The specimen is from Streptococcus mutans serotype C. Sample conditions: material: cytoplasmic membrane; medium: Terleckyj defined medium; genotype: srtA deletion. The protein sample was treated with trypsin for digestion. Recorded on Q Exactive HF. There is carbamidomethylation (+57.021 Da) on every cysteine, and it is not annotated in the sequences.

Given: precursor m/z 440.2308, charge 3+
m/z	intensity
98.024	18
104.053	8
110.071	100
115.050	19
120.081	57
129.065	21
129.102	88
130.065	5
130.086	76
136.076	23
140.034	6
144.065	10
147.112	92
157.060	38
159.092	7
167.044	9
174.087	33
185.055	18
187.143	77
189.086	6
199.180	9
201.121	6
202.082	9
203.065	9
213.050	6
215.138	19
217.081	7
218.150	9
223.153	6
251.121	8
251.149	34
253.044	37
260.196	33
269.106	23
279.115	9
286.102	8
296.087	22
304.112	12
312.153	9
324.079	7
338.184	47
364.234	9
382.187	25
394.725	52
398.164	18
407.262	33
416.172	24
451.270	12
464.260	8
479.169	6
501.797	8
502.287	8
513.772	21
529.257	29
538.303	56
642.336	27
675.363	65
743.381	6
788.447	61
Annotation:
110.071  immonium H
147.112  y1
129.102  y1-H2O
187.143  TI-CO internal
130.086  y1-NH3
675.363  y5
788.447  y6
120.081  immonium F
538.303  y4
394.725  y6++
338.184  y5++
251.149  LH internal
407.262  y3
260.196  y2
174.087  a2
529.257  LHMF internal
382.187  b7-H2O++
416.172  HMF internal
269.106  HM internal
215.138  TI internal
185.055  b2-NH3
451.270  y7++
304.112  SDT internal
202.082  b2
279.115  MF internal
203.065  SD internal
364.234  ILH internal
501.797  y8++
104.053  immonium M
286.102  SDT-H2O internal
251.121  MF-CO internal
217.081  DT internal
223.153  LH-CO internal
189.086  DT-CO internal
Suggested sequence: NSDTILHMFLK
Confidence in the match: firm
Elemental formula: C59H95N15O17S
Calculated mass: 1317.6751 Da
Mass error: -3.4 ppm
Backbone bonds with an ion: 9 of 10
Protein match: Dynamin N-terminal domain-containing protein (SMU_682, Q8DV34)
Location: 244-254
Organism: Streptococcus mutans
Stretches of unproven order: N1-S2